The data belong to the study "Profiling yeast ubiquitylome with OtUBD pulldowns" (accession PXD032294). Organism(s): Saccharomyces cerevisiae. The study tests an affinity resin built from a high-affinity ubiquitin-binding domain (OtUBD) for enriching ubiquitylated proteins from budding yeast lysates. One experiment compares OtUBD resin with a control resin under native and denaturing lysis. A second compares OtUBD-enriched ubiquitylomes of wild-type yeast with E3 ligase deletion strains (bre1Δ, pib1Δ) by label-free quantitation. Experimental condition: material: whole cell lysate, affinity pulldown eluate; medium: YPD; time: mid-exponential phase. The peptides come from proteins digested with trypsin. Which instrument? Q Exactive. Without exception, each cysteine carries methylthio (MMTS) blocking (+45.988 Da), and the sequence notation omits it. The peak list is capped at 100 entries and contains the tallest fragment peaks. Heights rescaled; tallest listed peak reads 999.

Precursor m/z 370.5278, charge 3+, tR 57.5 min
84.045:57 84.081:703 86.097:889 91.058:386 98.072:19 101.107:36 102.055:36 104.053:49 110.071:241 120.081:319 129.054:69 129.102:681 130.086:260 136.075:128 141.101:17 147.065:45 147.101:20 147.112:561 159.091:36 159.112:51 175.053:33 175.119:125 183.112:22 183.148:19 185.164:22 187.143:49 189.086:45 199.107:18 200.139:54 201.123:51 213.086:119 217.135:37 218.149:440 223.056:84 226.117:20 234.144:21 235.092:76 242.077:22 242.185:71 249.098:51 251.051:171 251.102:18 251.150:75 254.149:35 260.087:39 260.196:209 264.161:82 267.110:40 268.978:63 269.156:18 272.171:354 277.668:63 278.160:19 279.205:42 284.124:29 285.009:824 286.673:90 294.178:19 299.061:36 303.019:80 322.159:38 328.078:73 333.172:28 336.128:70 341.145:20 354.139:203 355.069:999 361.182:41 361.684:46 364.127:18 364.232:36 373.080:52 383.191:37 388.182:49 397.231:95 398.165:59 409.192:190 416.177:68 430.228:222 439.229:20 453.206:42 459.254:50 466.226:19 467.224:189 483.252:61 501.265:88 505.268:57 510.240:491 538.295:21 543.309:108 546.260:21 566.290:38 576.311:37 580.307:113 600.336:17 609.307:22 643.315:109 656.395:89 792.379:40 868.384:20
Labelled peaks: [(147.11, "y1"), (260.20, "y2"), (409.19, "y3"), (510.24, "y4"), (609.31, "y5"), (868.38, "y8"), (242.19, "b2"), (501.27, "b5"), (600.34, "b6"), (129.10, "y1-18"), (130.09, "y1-17"), (199.11, "b4-17^2+"), (483.25, "b5-18"), (242.08, "DGS-18 internal"), (260.09, "DGS internal"), (388.18, "KDGS internal"), (84.08, "K-17 immonium"), (86.10, "L/I immonium"), (101.11, "K immonium")]
Shortlist: {"LKDGSVTCIK": "99%"}
Mods: only the fixed ones; Formula: C46H84N12O15S2; Monoisotopic mass: 1108.5621 Da; Mass error: -0.4 ppm; Explained intensity: 36%; Bond coverage: 6 of 9; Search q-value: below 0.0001; Taxon: Saccharomyces cerevisiae; Observed mass: 1108.562 Da; Stretches of unproven order: L1-K2, D3-S5
Likely also present: VSEHLLPDAK, charge 3, m/z 370.20; its peaks: y2 218.15, y4 430.23, b4 453.21, y5 543.31, b5 566.29, y6 656.40